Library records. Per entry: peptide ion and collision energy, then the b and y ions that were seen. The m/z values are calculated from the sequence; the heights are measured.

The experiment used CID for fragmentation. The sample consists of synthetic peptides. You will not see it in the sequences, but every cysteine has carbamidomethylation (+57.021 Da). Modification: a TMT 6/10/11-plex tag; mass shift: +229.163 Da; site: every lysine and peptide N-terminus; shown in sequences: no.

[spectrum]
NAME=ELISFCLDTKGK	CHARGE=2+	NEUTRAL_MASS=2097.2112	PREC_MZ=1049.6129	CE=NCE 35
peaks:
359.213:190 (b1)
376.276:30 (y1)
433.297:100 (y2)
472.297:320 (b2)
560.361:10 (y6++)
585.381:330 (b3)
640.376:40 (y7++)
672.413:160 (b4)
713.910:50 (y8++)
757.426:120 (y9++)
790.555:110 (y3)
813.968:80 (y10++)
819.481:90 (b5)
833.468:40 (b10++)
861.979:50 (b11++)
870.510:300 (y11++)
891.603:999 (y4)
979.512:110 (b6)
1006.630:190 (y5)
1092.596:70 (b7)
1119.714:90 (y6)
1207.623:729 (b8)
1279.744:220 (y7)
1308.671:40 (b9)
1426.813:140 (y8)
1513.845:460 (y9)
1626.929:120 (y10)
1665.929:70 (b10)
1722.950:30 (b11)
1740.013:90 (y11)

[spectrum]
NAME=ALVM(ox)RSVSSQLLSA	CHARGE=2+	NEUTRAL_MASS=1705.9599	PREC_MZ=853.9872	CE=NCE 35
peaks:
301.207:67 (b1)
414.291:133 (b2)
513.360:133 (b3)
618.346:67 (y6)
652.863:333 (b10++)
709.405:599 (b11++)
765.947:533 (b12++)
804.446:200 (y8)
809.463:999 (b13++)
1002.597:67 (b7)

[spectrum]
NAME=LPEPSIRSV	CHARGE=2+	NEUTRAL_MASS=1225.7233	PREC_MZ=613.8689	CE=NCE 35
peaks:
343.254:440 (b1)
361.219:10 (y3)
511.813:250 (b7++)
555.329:60 (b8++)
569.350:480 (b3)
658.388:619 (y6)
753.434:50 (b5)
866.518:60 (b6)
884.484:999 (y8)

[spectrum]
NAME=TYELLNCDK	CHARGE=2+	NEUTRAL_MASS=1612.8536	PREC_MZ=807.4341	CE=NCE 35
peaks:
331.218:170 (b1)
376.276:999 (y1)
491.303:110 (y2)
494.281:160 (b2)
623.324:819 (b3)
651.333:280 (y3)
736.408:639 (b4)
765.376:649 (y4)
849.492:470 (b5)
878.460:519 (y5)
963.535:240 (b6)
991.544:529 (y6)
1120.587:220 (y7)
1123.566:80 (b7)
1238.592:879 (b8)
1283.650:270 (y8)

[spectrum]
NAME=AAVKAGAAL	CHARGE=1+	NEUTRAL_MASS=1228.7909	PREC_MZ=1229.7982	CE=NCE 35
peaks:
372.244:40 (b2)
471.313:70 (b3)
759.493:210 (y6)
828.571:759 (b4)
858.561:110 (y7)
899.608:589 (b5)
929.598:210 (y8)
956.629:340 (b6)
1027.666:919 (b7)
1098.703:999 (b8)

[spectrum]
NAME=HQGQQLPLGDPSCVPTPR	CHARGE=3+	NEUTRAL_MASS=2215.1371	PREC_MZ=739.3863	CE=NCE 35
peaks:
272.172:10 (y2)
276.658:10 (b3++)
285.174:20 (y5++)
340.688:90 (b4++)
367.229:70 (b1)
404.717:829 (b5++)
457.232:130 (y8++)
461.259:619 (b6++)
470.272:230 (y4)
495.288:50 (b2)
509.785:140 (b7++)
543.256:10 (y10++)
552.309:130 (b3)
566.327:170 (b8++)
569.341:60 (y5)
594.838:180 (b9++)
648.324:639 (y12++)
652.351:999 (b10++)
680.368:120 (b4)
700.878:20 (b11++)
704.866:100 (y13++)
729.371:20 (y6)
808.426:120 (b5)
816.403:70 (y7)
824.409:80 (b13++)
873.943:300 (b14++)
913.456:769 (y8)
921.510:829 (b6)
922.470:350 (b15++)
925.465:20 (y17++)
972.994:50 (b16++)
1028.483:150 (y9)
1085.504:280 (y10)
1131.647:20 (b8)
1188.669:10 (b9)
1198.589:50 (y11)
1295.641:509 (y12)
1303.696:90 (b10)
1408.725:10 (y13)

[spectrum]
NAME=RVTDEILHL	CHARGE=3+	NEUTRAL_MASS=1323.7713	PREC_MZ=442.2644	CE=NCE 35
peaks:
269.161:80 (y2)
351.211:170 (b4++)
382.245:20 (y3)
386.271:30 (b1)
415.732:100 (b5++)
420.727:30 (y7++)
472.274:150 (b6++)
495.329:10 (y4)
528.816:999 (b7++)
597.346:330 (b8++)
624.372:30 (y5)
943.541:30 (b6)
1056.625:20 (b7)